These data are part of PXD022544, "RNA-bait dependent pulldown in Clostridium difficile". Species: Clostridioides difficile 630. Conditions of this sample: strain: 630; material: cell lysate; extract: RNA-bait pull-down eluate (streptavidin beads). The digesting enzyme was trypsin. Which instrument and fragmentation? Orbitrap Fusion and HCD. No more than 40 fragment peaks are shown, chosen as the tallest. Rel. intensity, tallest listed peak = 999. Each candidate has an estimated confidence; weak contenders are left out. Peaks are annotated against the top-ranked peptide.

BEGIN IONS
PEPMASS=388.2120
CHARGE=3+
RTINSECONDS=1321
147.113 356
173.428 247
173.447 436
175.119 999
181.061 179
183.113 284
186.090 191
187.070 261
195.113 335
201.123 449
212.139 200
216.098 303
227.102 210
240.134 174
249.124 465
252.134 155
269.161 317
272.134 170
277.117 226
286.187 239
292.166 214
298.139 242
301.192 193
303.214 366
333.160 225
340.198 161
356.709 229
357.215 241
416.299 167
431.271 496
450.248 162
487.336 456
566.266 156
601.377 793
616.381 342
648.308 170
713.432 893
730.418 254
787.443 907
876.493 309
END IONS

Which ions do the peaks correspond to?
y1 +R (175.12); y2 +K (303.21); y3 +Q (431.27); y5 +GI (601.38); y5++ (301.19); y6 +E (730.42); y7 +G (787.44); b2 +FE (277.12); y2-NH3 (286.19); y6-H2O++ (356.71); a2 (249.12)

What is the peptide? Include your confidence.
FEVGEGIQKR (confident)

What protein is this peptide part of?
Elongation factor Ts (tsf, Q185S9), residues 281 to 290.

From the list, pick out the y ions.
y1, y2, y3, y5, y6 and y7.